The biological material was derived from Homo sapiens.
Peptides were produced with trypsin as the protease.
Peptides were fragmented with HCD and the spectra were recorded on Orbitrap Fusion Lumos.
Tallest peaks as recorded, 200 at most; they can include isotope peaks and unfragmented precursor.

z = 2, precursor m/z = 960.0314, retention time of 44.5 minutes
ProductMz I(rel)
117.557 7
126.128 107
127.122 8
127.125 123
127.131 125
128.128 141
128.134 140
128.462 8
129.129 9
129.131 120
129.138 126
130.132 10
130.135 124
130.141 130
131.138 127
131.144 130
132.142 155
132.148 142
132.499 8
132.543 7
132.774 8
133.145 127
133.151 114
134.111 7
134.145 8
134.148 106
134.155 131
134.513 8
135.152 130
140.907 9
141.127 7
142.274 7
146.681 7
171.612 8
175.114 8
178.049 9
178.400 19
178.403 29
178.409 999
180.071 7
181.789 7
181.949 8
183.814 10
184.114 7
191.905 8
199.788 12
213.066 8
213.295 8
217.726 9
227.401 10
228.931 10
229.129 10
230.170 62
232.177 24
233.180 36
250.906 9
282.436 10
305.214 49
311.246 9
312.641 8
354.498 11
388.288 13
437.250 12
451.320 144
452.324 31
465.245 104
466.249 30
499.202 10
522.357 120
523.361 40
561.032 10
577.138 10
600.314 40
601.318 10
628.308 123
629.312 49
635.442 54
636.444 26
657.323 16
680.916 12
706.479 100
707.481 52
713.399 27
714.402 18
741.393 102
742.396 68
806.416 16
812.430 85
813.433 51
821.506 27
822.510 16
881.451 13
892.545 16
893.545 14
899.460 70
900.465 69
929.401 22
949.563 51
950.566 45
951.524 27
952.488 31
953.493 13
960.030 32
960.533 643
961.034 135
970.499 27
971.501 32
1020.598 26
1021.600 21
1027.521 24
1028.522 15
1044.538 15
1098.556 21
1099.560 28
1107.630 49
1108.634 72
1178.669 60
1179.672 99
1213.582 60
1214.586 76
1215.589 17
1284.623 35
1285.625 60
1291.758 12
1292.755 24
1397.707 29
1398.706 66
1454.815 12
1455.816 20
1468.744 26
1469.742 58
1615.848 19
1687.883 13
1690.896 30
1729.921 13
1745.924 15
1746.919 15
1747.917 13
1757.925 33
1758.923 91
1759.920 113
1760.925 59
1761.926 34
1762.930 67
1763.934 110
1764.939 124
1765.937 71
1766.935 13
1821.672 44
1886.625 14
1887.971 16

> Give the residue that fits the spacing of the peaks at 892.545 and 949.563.
For a gap of 57.018, the match is glycine (G), with residue mass 57.021.

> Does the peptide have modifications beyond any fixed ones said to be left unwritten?
Yes. The peptide carries the following: a TMTpro tag on the N-terminus, carbamidomethylation on C1 and a TMTpro tag on K13.

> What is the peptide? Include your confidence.
[TMTpro]-C[Carbamidomethyl]YIASAGADALAK[TMTpro] - 0.99

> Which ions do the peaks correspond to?
* 451.320 = y1
* 522.357 = y2
* 635.442 = y3
* 706.479 = y4
* 821.506 = y5
* 892.545 = y6
* 949.563 = y7
* 1020.598 = y8
* 1107.630 = y9
* 1178.669 = y10
* 1291.758 = y11
* 1454.815 = y12
* 465.245 = b1
* 628.308 = b2
* 741.393 = b3
* 812.430 = b4
* 899.460 = b5
* 970.499 = b6
* 1027.521 = b7
* 1098.556 = b8
* 1213.582 = b9
* 1284.623 = b10
* 1397.707 = b11
* 1468.744 = b12
* 881.451 = b5-H2O
* 952.488 = b6-H2O
* 437.250 = a1
* 600.314 = a2
* 713.399 = a3
* 951.524 = prec-NH3^2
* 960.030 = prec^2
* 305.214 = intact tag
* 126.128 = tag reporter
* 127.122 = tag reporter
* 127.125 = tag reporter
* 127.131 = tag reporter
* 128.128 = tag reporter
* 128.134 = tag reporter
* 129.129 = tag reporter
* 129.131 = tag reporter
* 129.138 = tag reporter
* 130.132 = tag reporter
* 130.135 = tag reporter
* 130.141 = tag reporter
* 131.138 = tag reporter
* 131.144 = tag reporter
* 132.142 = tag reporter
* 132.148 = tag reporter
* 133.145 = tag reporter
* 133.151 = tag reporter
* 134.145 = tag reporter
* 134.148 = tag reporter
* 134.155 = tag reporter
* 135.152 = tag reporter
* 452.324 = y1 iso1
* 466.249 = b1 iso1
* 523.361 = y2 iso1
* 601.318 = a2 iso1
* 629.312 = b2 iso1
* 636.444 = y3 iso1
* 707.481 = y4 iso1
* 714.402 = a3 iso1
* 742.396 = b3 iso1
* 813.433 = b4 iso1
* 822.510 = y5 iso1
* 893.545 = y6 iso1
* 900.465 = b5 iso1
* 950.566 = y7 iso1
* 953.493 = b6-H2O iso1
* 971.501 = b6 iso1
* 1021.600 = y8 iso1
* 1028.522 = b7 iso1
* 1099.560 = b8 iso1
* 1214.586 = b9 iso1
* 1215.589 = b9 iso2
* 1455.816 = y12 iso1